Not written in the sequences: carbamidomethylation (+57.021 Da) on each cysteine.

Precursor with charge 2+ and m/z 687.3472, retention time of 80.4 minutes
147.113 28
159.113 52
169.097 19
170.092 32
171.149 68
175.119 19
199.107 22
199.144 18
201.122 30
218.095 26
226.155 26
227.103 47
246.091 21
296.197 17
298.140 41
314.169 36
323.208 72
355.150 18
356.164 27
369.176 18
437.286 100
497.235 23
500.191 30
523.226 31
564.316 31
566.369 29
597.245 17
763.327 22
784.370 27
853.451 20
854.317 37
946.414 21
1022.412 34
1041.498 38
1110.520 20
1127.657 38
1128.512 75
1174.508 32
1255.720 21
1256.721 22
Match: unidentified

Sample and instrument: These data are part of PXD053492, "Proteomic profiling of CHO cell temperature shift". The origin of the sample is Cricetulus griseus. Enzymatic digestion was performed using trypsin. Acquisition details: instrument Orbitrap Eclipse, fragmentation HCD.